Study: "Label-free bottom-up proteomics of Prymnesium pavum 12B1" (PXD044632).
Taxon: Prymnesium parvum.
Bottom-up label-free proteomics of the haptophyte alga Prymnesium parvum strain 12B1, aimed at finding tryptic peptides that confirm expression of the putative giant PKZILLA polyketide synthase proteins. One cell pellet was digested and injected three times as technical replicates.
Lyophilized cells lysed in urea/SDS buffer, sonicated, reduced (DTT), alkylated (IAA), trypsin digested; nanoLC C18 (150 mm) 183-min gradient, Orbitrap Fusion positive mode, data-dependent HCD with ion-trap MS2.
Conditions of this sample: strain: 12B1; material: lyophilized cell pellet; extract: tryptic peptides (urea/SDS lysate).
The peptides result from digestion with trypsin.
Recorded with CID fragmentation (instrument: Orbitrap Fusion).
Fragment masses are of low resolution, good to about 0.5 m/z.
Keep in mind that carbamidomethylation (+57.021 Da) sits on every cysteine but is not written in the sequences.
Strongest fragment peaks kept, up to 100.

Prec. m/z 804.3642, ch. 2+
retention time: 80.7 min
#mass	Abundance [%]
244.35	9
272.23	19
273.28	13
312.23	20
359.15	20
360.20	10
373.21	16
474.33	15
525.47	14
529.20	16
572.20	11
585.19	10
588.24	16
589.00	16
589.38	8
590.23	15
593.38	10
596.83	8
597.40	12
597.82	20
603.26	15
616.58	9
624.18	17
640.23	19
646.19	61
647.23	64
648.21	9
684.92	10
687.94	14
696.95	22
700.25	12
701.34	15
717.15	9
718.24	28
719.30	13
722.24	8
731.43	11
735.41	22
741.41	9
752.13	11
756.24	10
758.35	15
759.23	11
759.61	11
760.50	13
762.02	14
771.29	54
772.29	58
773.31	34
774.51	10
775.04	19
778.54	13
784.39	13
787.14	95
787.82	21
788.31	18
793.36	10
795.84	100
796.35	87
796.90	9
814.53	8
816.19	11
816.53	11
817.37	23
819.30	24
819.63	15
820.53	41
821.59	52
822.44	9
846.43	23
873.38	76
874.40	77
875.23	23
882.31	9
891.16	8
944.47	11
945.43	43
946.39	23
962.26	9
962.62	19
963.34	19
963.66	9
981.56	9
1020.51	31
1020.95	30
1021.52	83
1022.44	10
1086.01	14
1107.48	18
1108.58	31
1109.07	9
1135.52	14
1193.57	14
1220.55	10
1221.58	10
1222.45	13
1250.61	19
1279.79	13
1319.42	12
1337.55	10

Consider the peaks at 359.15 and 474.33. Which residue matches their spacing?
The spacing comes out at 115.18. That corresponds to aspartate (D), residue mass 115.03.

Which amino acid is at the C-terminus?
R, that is, arginine.

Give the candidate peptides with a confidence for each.
DTLGNSFGGLGDDSPR
Estimated confidence: almost certain, 99%
Could also be: none close

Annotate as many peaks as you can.
272.23	y2
312.23	b3-H2O
359.15	y3
474.33	y4
588.24	b6
646.19	y6
718.24	b7-NH3
719.30	b7-NH3 isotope
735.41	b7
741.41	y7-H2O
796.35	precursor-NH3 2+
816.53	y8
873.38	y9
944.47	b10-H2O
962.62	b10
1020.51	y10
1107.48	y11

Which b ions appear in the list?
b6, b7 and b10.

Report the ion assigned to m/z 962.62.
m/z 962.62 is b10: the first 10 residues (DTLGNSFGGL), charge 1+.

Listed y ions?
y2, y3, y4, y6, y8, y9, y10 and y11.

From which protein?
MHD domain-containing protein (AB1Y20_016692, A0AB34IBF9), residues 600 to 615.